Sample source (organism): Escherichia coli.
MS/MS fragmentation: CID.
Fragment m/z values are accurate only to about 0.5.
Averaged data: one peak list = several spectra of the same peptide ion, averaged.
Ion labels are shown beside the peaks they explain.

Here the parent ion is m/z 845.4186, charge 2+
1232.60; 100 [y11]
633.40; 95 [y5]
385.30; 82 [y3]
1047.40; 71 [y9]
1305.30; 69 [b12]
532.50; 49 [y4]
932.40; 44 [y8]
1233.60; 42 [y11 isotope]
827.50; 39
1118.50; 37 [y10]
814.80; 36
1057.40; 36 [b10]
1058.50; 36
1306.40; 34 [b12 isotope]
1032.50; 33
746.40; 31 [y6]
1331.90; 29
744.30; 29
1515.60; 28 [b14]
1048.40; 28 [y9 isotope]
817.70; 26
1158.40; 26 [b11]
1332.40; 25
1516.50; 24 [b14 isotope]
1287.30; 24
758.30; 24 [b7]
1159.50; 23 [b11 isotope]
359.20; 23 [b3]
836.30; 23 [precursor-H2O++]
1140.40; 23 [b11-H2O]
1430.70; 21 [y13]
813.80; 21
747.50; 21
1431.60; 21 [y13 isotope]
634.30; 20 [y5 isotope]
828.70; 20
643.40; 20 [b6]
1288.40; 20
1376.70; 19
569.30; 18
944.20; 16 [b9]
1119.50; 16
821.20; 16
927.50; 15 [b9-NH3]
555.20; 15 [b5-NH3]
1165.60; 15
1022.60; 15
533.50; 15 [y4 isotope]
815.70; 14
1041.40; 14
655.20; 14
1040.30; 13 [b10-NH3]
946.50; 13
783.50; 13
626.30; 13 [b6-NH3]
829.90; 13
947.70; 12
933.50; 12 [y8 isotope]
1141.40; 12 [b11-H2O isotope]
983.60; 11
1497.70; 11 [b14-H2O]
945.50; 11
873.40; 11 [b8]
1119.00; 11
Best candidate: VC[Carbamidomethyl]VVNADDALTM[Oxidation]PIR
Confidence: very strong
Mods: carbamidomethylation on C2 and oxidation on M12
Elemental formula: C70H120N20O24S2
Monoisotopic mass: 1688.8226 Da
Cleavages seen: 12 of 14
Source protein: UDP-N-acetylmuramoylalanine--D-glutamate ligase (murD, P14900)
Position in protein: 208-222
Taxon: Escherichia coli
Order not fixed by the main ion series: V1-C2, P13-I14